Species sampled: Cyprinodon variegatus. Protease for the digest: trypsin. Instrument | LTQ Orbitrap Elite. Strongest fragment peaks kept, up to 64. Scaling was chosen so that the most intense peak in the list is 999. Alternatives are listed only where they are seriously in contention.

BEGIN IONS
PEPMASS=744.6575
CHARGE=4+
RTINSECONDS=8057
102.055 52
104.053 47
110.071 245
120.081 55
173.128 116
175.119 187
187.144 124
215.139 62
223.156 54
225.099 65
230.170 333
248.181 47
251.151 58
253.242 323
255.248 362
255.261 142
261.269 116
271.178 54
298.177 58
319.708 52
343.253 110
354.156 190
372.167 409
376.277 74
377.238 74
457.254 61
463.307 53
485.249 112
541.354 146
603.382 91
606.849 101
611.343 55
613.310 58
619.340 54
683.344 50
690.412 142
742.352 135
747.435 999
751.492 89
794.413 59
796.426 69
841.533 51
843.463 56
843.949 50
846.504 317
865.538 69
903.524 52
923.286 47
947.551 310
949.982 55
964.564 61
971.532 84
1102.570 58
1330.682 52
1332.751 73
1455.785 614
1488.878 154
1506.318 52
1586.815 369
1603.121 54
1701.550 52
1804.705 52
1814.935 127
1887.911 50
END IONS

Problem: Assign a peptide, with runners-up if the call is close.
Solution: FSHIQELK(tmt)GGEMVETLTVGSTTLIR (prob. 99%)

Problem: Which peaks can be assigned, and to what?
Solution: imm E (102.055), imm M (104.053), imm H (110.071), imm F (120.081), y1 (175.119), TL-CO internal (187.144), TL internal (215.139), HI-CO internal (223.156), SH internal (225.099), whole tag (230.170), HI internal (251.151), y2-NH3 (271.178), b3-H2O (354.156), b3 (372.167), a4 (457.254), b4 (485.249), y5 (603.382), b8++ (606.849), b5 (613.310), y6 (690.412), b6 (742.352), y7 (747.435), y8 (846.504), y9 (947.551), b15-NH3++ (949.982), b11 (1455.785), b12 (1586.815), b14 (1814.935)

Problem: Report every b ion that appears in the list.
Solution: b3, b4, b5, b6, b8, b11, b12 and b14.

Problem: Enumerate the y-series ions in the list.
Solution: y1, y5, y6, y7, y8 and y9.

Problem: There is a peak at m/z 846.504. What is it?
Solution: The peak at m/z 846.504 belongs to y8, i.e. the last 8 residues (VGSTTLIR), charge 1+.